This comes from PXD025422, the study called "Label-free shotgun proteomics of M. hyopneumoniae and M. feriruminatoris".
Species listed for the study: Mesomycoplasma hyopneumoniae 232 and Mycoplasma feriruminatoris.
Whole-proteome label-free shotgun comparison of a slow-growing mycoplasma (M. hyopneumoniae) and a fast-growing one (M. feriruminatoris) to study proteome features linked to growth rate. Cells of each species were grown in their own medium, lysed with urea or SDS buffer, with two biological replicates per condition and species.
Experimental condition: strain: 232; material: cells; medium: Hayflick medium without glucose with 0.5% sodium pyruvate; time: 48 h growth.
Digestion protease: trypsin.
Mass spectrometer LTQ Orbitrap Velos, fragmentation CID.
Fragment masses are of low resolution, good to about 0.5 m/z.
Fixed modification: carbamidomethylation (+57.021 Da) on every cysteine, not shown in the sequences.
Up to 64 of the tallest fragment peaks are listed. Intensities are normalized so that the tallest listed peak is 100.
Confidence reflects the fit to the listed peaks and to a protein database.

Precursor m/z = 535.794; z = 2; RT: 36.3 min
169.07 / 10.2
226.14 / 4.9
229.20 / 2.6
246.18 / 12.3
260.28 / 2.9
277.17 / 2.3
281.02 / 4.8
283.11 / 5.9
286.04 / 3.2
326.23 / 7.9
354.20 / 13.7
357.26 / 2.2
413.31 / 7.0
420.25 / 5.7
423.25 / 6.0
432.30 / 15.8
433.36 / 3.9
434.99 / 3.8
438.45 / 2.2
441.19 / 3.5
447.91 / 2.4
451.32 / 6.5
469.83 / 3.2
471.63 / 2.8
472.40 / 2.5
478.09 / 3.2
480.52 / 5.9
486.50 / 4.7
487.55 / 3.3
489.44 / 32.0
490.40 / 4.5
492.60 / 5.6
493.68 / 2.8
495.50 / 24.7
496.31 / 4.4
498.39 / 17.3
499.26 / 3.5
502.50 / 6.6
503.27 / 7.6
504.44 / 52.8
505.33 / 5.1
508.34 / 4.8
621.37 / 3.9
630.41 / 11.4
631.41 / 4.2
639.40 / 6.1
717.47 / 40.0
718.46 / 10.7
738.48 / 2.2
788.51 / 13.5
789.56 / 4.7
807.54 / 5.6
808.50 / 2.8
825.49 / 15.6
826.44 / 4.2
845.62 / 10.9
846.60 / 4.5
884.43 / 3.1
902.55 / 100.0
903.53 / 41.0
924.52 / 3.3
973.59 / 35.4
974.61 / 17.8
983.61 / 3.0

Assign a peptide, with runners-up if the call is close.
PAGGASVVGEVK (0.99)

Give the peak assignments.
902.55 y10; 903.53 y10+i; 717.47 y7; 973.59 y11; 974.61 y11+i; 432.30 y4; 825.49 b10; 354.20 b5; 788.51 y8; 246.18 y2; 630.41 y6; 845.62 y9; 718.46 y7+i; 169.07 b2; 326.23 a5; 413.31 a6; 639.40 b8; 283.11 b4; 807.54 b10-H2O; 226.14 b3; 789.56 y8+i; 846.60 y9+i; 826.44 b10+i; 631.41 y6+i; 433.36 y4+i; 621.37 b8-H2O; 441.19 b6; 924.52 b11; 884.43 y10-H2O; 808.50 b10-H2O+i; 229.20 y2-NH3; 357.26 y3-H2O